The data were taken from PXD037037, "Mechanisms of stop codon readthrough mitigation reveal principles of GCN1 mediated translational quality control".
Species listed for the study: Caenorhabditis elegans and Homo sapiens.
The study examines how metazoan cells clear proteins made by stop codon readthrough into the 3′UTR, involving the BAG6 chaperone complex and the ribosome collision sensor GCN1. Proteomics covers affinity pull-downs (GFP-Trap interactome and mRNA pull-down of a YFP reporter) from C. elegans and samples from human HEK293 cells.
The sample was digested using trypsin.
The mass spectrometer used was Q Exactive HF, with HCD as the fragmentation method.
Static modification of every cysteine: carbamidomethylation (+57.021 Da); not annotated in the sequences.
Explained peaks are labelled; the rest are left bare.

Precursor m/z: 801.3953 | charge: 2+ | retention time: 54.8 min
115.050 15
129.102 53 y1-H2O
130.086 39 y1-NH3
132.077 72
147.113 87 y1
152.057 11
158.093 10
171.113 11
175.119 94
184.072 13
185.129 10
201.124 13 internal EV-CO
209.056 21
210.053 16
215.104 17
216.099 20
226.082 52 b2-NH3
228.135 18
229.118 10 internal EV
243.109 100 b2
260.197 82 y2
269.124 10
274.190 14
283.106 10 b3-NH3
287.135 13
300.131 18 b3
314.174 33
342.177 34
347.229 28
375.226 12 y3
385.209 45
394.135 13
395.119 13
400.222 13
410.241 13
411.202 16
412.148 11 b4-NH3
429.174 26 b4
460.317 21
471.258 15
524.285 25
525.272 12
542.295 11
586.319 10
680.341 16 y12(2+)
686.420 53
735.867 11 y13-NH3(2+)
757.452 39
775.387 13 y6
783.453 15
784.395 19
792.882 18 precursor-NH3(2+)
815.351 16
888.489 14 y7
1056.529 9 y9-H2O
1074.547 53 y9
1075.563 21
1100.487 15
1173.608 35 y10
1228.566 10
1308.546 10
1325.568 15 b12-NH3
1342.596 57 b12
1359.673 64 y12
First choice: NQGEVGEIREDDLK
Probability: 99%
PTMs: none
Share of listed intensity explained: 49%
Organism: Caenorhabditis elegans